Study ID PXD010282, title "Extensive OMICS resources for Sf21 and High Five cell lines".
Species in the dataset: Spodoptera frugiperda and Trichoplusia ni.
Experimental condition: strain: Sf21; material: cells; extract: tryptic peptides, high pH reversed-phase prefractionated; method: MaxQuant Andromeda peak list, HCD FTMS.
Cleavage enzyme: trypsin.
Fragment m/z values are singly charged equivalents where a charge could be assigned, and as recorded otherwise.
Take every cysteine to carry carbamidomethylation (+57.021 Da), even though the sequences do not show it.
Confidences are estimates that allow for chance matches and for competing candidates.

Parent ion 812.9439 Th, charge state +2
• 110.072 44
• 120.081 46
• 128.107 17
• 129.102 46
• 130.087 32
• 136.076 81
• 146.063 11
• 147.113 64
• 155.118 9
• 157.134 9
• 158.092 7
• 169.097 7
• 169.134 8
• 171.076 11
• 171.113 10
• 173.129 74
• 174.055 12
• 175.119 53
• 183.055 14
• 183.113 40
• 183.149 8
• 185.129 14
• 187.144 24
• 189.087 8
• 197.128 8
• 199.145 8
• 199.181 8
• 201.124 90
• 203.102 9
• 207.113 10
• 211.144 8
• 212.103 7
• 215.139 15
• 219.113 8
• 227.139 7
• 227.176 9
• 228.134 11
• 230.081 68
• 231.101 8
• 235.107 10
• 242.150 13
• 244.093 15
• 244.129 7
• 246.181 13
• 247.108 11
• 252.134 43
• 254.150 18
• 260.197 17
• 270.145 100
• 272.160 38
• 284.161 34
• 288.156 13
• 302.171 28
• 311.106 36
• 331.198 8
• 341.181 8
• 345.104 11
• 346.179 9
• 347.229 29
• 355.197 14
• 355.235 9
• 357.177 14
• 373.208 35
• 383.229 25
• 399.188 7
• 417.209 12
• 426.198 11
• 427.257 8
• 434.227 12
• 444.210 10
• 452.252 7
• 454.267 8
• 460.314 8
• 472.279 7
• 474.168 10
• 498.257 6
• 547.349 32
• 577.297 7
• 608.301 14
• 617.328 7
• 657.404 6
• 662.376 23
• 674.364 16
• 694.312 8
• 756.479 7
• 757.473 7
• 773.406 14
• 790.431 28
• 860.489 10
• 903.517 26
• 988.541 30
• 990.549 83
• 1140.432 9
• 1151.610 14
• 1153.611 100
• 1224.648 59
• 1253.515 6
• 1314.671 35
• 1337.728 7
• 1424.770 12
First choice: VTSLAYSLQDSLTVK (confidence 0.99)
Modifications: none; Matched intensity: 62%; Bond coverage: 13 of 14
Interpreted peaks:
mz,ion
129.10,y1-H2O
130.09,y1-NH3
136.08,immonium Y
147.11,y1
157.13,internal LA-CO
171.08,internal TS-H2O
173.13,a2
183.11,b2-H2O
185.13,internal LA
187.14,internal LT-CO
189.09,internal TS
197.13,internal LT-H2O
201.12,b2
207.11,internal AY-CO
215.14,internal LT
235.11,internal AY
242.15,internal LQ
244.09,internal QD
246.18,y2
254.15,internal SLA-H2O
270.15,b3-H2O
272.16,internal SLA
284.16,internal TSL-H2O
288.16,b3
302.17,internal TSL
347.23,y3
357.18,internal LQD
373.21,internal TSLA
383.23,b4-H2O
444.21,internal SLQD
454.27,b5-H2O
460.31,y4
472.28,b5
547.35,y5
617.33,b6-H2O
662.38,y6
773.41,y7-NH3
790.43,y7
903.52,y8
990.55,y9
1153.61,y10
1224.65,y11
1337.73,y12
1424.77,y13